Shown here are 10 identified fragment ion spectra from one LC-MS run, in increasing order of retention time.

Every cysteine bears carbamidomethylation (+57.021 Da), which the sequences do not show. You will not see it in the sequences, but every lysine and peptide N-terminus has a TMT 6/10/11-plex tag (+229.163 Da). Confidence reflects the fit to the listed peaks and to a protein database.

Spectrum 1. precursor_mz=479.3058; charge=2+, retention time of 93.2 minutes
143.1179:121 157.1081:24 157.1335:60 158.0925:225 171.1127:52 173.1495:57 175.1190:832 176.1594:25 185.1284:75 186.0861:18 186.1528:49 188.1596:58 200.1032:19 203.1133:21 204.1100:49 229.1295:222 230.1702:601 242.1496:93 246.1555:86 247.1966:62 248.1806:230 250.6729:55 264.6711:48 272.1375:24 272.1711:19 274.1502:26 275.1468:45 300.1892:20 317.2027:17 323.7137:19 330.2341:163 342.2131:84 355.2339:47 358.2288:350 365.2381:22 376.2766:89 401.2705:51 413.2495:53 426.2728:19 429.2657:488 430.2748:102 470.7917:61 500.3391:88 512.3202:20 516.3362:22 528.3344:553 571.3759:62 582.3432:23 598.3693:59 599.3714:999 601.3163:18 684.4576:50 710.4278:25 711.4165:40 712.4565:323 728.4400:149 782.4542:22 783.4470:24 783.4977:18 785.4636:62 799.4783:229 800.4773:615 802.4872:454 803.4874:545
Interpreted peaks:
m/z 143.1179: int. AV-28
m/z 157.1081: y1-18
m/z 157.1335: int. AL-28
m/z 158.0925: y1-17
m/z 171.1127: int. AV
m/z 175.1190: y1
m/z 185.1284: int. AL
m/z 229.1295: y2-17
m/z 230.1702: tag ion
m/z 242.1496: int. AVA
m/z 246.1555: y2
m/z 330.2341: a1
m/z 342.2131: y3-17
m/z 355.2339: int. AVAL
m/z 358.2288: b1
m/z 401.2705: a2
m/z 413.2495: y4-17
m/z 429.2657: b2
m/z 430.2748: y4
m/z 470.7917: precursor-17^2
m/z 500.3391: a3
m/z 512.3202: y5-17
m/z 528.3344: b3
m/z 571.3759: a4
m/z 582.3432: b4-17
m/z 599.3714: b4
m/z 684.4576: a5
m/z 712.4565: b5
m/z 783.4977: b6
Peptide: QAVALAR
Certainty: fairly high
Next best: n/a

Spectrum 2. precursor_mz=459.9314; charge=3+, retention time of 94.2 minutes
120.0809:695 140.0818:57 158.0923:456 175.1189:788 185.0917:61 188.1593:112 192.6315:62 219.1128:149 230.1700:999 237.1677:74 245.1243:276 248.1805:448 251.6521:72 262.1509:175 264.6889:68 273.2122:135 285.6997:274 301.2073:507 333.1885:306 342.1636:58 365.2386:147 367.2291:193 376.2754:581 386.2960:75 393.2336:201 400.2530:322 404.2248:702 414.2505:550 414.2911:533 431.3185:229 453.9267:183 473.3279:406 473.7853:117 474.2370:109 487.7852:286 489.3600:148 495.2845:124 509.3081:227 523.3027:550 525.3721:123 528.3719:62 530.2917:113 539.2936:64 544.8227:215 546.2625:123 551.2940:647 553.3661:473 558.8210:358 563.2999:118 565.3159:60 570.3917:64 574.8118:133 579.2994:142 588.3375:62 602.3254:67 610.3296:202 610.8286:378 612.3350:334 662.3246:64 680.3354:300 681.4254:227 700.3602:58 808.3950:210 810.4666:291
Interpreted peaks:
m/z 120.0809: F immonium
m/z 158.0923: y1-17
m/z 175.1189: y1
m/z 219.1128: int. FA
m/z 230.1700: tag ion
m/z 245.1243: y2-17
m/z 262.1509: y2
m/z 273.2122: a1
m/z 285.6997: b3^2
m/z 301.2073: b1
m/z 333.1885: y3
m/z 386.2960: a2
m/z 404.2248: y4
m/z 414.2505: b5^2
m/z 414.2911: b2
m/z 453.9267: precursor-18^3
m/z 474.2370: y8-17^2
m/z 487.7852: b6^2
m/z 523.3027: b7^2
m/z 530.2917: y9-18^2
m/z 539.2936: y9^2
m/z 551.2940: y5
m/z 553.3661: b3-17
m/z 558.8210: b8^2
m/z 570.3917: b3
m/z 662.3246: y6-18
m/z 680.3354: y6
m/z 681.4254: b4-17
m/z 808.3950: y7
m/z 810.4666: b5-17
Peptide: ALRQEFAASR
Certainty: high
Next best: n/a

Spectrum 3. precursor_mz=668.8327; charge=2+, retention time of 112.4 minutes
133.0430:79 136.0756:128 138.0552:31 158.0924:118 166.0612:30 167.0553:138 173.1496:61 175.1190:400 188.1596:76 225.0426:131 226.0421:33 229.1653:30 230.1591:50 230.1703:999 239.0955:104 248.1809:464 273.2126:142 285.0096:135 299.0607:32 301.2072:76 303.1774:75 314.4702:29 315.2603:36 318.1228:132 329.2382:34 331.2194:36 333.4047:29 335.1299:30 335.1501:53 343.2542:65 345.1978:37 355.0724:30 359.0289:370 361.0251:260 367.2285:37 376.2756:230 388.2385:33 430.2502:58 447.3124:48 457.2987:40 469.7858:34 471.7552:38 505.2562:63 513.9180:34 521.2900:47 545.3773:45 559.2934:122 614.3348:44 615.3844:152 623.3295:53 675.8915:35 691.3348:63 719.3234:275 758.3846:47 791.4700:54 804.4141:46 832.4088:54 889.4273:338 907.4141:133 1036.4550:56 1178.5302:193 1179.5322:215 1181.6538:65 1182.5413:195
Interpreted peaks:
m/z 133.0430: C(cam) immonium
m/z 158.0924: y1-17
m/z 175.1190: y1
m/z 230.1703: tag ion
m/z 273.2126: a1
m/z 301.2072: b1
m/z 318.1228: y2-17
m/z 335.1501: y2
m/z 430.2502: b2
m/z 505.2562: y4
m/z 559.2934: b3
m/z 719.3234: b4
m/z 804.4141: a5
m/z 832.4088: b5
m/z 889.4273: b6
m/z 907.4141: y7
m/z 1036.4550: y8
Peptide: AEECIGLCR
Certainty: high
Next best: n/a

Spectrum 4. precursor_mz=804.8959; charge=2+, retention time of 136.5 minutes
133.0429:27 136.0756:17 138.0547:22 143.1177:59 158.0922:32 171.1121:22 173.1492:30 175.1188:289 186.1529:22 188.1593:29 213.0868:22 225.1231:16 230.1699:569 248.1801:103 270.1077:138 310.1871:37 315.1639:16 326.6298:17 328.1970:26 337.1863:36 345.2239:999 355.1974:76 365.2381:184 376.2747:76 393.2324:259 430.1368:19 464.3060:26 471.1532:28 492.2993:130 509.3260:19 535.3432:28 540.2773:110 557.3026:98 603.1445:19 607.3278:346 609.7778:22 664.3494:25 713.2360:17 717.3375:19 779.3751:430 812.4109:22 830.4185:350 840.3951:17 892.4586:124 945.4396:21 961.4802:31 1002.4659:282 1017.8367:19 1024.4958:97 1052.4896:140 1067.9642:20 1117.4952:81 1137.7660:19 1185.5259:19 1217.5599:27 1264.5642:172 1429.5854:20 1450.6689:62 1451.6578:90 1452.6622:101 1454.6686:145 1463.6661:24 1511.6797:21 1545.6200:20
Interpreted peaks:
m/z 133.0429: C(cam) immonium
m/z 136.0756: Y immonium
m/z 143.1177: int. GI-28
m/z 158.0922: y1-17
m/z 171.1121: int. GI
m/z 175.1188: y1
m/z 213.0868: int. PD
m/z 230.1699: tag ion
m/z 270.1077: int. PDG
m/z 328.1970: y3-17
m/z 345.2239: y3
m/z 365.2381: a1
m/z 393.2324: b1
m/z 430.1368: int. CPDG
m/z 464.3060: a2
m/z 492.2993: b2
m/z 540.2773: y5-17
m/z 557.3026: y5
m/z 607.3278: b3
m/z 664.3494: b4
m/z 717.3375: y6
m/z 779.3751: b5
m/z 812.4109: y7-18
m/z 830.4185: y7
m/z 892.4586: b6
m/z 945.4396: y8
m/z 1002.4659: y9
m/z 1024.4958: a7
m/z 1052.4896: b7
m/z 1117.4952: y10
m/z 1264.5642: b9
Peptide: YVDGDLCPDGIR
Certainty: high
Next best: n/a

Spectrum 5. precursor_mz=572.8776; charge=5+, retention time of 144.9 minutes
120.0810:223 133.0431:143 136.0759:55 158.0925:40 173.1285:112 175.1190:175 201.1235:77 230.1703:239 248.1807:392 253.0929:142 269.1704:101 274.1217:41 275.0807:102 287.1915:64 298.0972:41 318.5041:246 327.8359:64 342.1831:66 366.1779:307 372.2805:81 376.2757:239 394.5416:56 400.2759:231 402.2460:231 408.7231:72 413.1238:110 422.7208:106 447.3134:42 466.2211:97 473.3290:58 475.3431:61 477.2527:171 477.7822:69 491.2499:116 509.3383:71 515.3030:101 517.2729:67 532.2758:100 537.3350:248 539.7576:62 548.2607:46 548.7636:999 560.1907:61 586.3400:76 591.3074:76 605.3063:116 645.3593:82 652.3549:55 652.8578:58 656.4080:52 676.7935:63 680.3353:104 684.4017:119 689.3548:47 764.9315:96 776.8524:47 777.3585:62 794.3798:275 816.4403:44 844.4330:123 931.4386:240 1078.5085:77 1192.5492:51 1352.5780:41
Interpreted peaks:
m/z 120.0810: F immonium
m/z 133.0431: C(cam) immonium
m/z 136.0759: Y immonium
m/z 158.0925: y1-17
m/z 173.1285: int. SL-28
m/z 175.1190: y1
m/z 201.1235: int. SL
m/z 230.1703: tag ion
m/z 253.0929: int. HD
m/z 269.1704: b3^2
m/z 274.1217: int. LC
m/z 275.0807: int. CN
m/z 287.1915: b1
m/z 298.0972: int. CH
m/z 327.8359: b6^3
m/z 366.1779: b7^3
m/z 372.2805: a2
m/z 400.2759: b2
m/z 402.2460: y3
m/z 413.1238: int. CHD
m/z 422.7208: b5^2
m/z 466.2211: y7^2
m/z 491.2499: b6^2
m/z 509.3383: a3
m/z 517.2729: y4
m/z 537.3350: b3
m/z 539.7576: y8^2
m/z 548.7636: b7^2
m/z 560.1907: int. FCHD
m/z 605.3063: b8^2
m/z 656.4080: a4
m/z 676.7935: y10^2
m/z 680.3353: y5
m/z 684.4017: b4
m/z 689.3548: b10-18^2
m/z 776.8524: y12^2
m/z 777.3585: y6-17
m/z 794.3798: y6
m/z 816.4403: a5
m/z 844.4330: b5
m/z 931.4386: y7
m/z 1078.5085: y8
m/z 1192.5492: y9
m/z 1352.5780: y10
Peptide: GIHFCHDLVSLCNFHNYDNLR
Certainty: high
Next best: n/a

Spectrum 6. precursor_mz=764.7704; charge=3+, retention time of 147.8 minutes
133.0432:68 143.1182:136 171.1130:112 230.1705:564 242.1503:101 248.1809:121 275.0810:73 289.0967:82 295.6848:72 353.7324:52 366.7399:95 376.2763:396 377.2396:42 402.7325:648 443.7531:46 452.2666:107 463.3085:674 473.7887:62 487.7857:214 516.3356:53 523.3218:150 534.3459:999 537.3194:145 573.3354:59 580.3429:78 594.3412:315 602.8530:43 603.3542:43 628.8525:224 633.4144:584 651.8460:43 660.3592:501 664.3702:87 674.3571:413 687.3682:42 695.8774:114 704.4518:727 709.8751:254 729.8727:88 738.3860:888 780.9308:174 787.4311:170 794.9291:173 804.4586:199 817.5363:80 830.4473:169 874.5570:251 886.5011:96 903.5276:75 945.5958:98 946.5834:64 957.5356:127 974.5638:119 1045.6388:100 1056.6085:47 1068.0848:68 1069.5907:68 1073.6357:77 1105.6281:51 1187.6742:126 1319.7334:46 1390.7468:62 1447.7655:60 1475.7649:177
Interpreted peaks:
m/z 133.0432: C(cam) immonium
m/z 143.1182: int. VA-28
m/z 171.1130: int. VA
m/z 230.1705: tag ion
m/z 242.1503: int. AGI
m/z 275.0810: int. NC
m/z 289.0967: int. CAG
m/z 295.6848: b3^2
m/z 376.2763: y1
m/z 377.2396: b1
m/z 402.7325: b5^2
m/z 443.7531: b6-17^2
m/z 452.2666: b6^2
m/z 463.3085: y2
m/z 487.7857: b7^2
m/z 516.3356: y3-18
m/z 534.3459: y3
m/z 537.3194: b8^2
m/z 573.3354: b3-17
m/z 594.3412: b9^2
m/z 633.4144: y4
m/z 674.3571: b10^2
m/z 704.4518: y5
m/z 709.8751: b11^2
m/z 729.8727: b12-17^2
m/z 738.3860: b12^2
m/z 787.4311: b5-17
m/z 794.9291: b13^2
m/z 804.4586: b5
m/z 817.5363: y6
m/z 830.4473: b14^2
m/z 874.5570: y7
m/z 886.5011: b6-17
m/z 903.5276: b6
m/z 945.5958: y8
m/z 957.5356: b7-17
m/z 974.5638: b7
m/z 1045.6388: a8
m/z 1056.6085: b8-17
m/z 1073.6357: b8
m/z 1105.6281: y9
m/z 1187.6742: b9
m/z 1447.7655: a12
m/z 1475.7649: b12
Peptide: FGRVDVAVNCAGIAVASK
Certainty: high
Next best: n/a

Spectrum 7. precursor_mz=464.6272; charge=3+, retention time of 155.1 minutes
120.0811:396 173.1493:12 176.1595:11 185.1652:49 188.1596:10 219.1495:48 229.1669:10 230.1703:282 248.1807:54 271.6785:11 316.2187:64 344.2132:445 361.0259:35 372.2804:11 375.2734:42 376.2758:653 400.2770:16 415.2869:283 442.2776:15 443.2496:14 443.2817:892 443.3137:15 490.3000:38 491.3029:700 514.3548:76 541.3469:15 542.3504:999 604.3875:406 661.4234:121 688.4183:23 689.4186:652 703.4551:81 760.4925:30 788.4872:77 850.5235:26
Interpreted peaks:
m/z 120.0811: F immonium
m/z 230.1703: tag ion
m/z 316.2187: a1
m/z 344.2132: b1
m/z 376.2758: y1
m/z 415.2869: a2
m/z 443.2817: b2
m/z 491.3029: y2
m/z 514.3548: a3
m/z 542.3504: b3
m/z 604.3875: y3
m/z 661.4234: a4
m/z 689.4186: b4
m/z 703.4551: y4
m/z 760.4925: a5
m/z 788.4872: b5
m/z 850.5235: y5
Peptide: NVVFVIDK
Certainty: high
Next best: n/a

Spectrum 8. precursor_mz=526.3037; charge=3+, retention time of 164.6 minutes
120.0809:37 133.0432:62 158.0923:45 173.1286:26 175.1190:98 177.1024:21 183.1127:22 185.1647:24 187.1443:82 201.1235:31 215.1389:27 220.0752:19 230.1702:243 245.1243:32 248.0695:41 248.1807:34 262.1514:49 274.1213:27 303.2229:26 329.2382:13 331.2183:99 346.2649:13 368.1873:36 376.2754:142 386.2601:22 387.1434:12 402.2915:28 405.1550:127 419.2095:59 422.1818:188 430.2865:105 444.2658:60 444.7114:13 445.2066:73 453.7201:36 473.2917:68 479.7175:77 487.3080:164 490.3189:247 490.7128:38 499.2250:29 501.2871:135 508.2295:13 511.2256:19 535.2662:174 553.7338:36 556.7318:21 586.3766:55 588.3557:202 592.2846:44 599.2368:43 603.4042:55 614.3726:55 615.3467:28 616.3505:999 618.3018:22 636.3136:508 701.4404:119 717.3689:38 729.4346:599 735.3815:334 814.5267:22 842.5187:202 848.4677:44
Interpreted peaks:
m/z 133.0432: C(cam) immonium
m/z 158.0923: y1-17
m/z 173.1286: int. VT-28
m/z 175.1190: y1
m/z 183.1127: int. VT-18
m/z 187.1443: int. TI-28
m/z 201.1235: int. VT
m/z 215.1389: int. TI
m/z 220.0752: int. CS-28
m/z 230.1702: tag ion
m/z 245.1243: y2-17
m/z 248.0695: int. CS
m/z 262.1514: y2
m/z 274.1213: int. IC
m/z 303.2229: a1
m/z 331.2183: b1
m/z 402.2915: a2
m/z 405.1550: y3-17
m/z 422.1818: y3
m/z 430.2865: b2
m/z 487.3080: b3
m/z 535.2662: y4
m/z 588.3557: a4
m/z 616.3505: b4
m/z 618.3018: y5-18
m/z 636.3136: y5
m/z 701.4404: a5
m/z 717.3689: y6-18
m/z 729.4346: b5
m/z 735.3815: y6
m/z 814.5267: a6
m/z 842.5187: b6
m/z 848.4677: y7
Peptide: TVGELLVTICSR
Certainty: high
Next best: n/a

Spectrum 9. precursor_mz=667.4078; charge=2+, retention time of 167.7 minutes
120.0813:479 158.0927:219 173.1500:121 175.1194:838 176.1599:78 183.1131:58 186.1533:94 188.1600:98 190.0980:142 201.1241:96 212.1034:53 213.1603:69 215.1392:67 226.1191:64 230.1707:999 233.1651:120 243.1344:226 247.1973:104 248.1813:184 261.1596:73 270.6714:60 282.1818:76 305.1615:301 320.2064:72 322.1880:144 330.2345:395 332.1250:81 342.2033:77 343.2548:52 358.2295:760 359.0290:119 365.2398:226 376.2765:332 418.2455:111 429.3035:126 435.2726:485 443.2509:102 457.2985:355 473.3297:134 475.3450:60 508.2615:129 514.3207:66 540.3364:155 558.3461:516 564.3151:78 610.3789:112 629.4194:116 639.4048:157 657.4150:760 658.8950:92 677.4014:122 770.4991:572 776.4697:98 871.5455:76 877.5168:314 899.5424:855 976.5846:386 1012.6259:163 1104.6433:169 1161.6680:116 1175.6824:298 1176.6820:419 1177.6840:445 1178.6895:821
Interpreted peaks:
m/z 120.0813: F immonium
m/z 158.0927: y1-17
m/z 175.1194: y1
m/z 183.1131: int. VT-18
m/z 201.1241: int. VT
m/z 213.1603: int. VL
m/z 215.1392: int. LE-28
m/z 230.1707: tag ion
m/z 233.1651: int. LF-28
m/z 243.1344: int. LE
m/z 261.1596: int. LF
m/z 305.1615: y2-17
m/z 322.1880: y2
m/z 330.2345: a1
m/z 342.2033: int. VLE
m/z 358.2295: b1
m/z 418.2455: y3-17
m/z 429.3035: a2
m/z 435.2726: y3
m/z 443.2509: int. TVLE
m/z 457.2985: b2
m/z 540.3364: b3-18
m/z 558.3461: b3
m/z 564.3151: y4
m/z 629.4194: a4
m/z 639.4048: b4-18
m/z 657.4150: b4
m/z 658.8950: precursor-17^2
m/z 677.4014: y5
m/z 770.4991: b5
m/z 776.4697: y6
m/z 871.5455: a6
m/z 877.5168: y7
m/z 899.5424: b6
m/z 976.5846: y8
m/z 1012.6259: b7
Peptide: QVTVLELFR
Certainty: high
Next best: n/a

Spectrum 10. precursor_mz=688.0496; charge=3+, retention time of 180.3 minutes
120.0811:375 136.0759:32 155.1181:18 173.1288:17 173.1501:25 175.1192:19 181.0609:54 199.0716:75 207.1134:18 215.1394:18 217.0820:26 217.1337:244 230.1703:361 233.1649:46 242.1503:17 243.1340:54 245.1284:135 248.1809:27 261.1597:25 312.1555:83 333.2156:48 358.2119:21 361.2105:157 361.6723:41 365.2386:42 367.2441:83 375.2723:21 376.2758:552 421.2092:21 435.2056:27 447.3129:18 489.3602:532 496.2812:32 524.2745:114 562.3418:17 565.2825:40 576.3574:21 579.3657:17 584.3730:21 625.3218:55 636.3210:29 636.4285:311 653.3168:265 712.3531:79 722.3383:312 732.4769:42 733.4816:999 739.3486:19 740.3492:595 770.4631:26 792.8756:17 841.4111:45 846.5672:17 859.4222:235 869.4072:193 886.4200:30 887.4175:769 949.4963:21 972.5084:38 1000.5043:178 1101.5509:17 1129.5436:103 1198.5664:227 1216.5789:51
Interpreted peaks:
m/z 120.0811: F immonium
m/z 136.0759: Y immonium
m/z 199.0716: int. ES-18
m/z 215.1394: int. IE-28
m/z 217.0820: int. ES
m/z 217.1337: int. PF-28
m/z 230.1703: tag ion
m/z 233.1649: int. FI-28
m/z 243.1340: int. IE
m/z 245.1284: int. PF
m/z 261.1597: int. FI
m/z 333.2156: a1
m/z 358.2119: int. LPF
m/z 361.2105: b1
m/z 367.2441: y4^2
m/z 376.2758: y1
m/z 489.3602: y2
m/z 496.2812: a2
m/z 524.2745: b2
m/z 579.3657: y8-18^2
m/z 625.3218: a3
m/z 636.4285: y3
m/z 653.3168: b3
m/z 712.3531: a4
m/z 722.3383: b4-18
m/z 733.4816: y4
m/z 740.3492: b4
m/z 846.5672: y5
m/z 859.4222: a5
m/z 869.4072: b5-18
m/z 887.4175: b5
m/z 972.5084: a6
m/z 1000.5043: b6
m/z 1101.5509: a7
m/z 1129.5436: b7
m/z 1198.5664: b8-18
m/z 1216.5789: b8
Peptide: MYESFIESLPFLK
Certainty: high
Next best: n/a

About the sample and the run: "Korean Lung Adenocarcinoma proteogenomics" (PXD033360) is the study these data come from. The sample was sourced from Homo sapiens. Experimental condition: material: lung tissue; clinical group: never-smoker lung adenocarcinoma without EGFR or ALK alteration; extract: tryptic peptides, high-pH reversed-phase fraction, global proteome; fraction: 19. Enzyme used for proteolysis: trypsin. Acquisition: HCD on Q Exactive.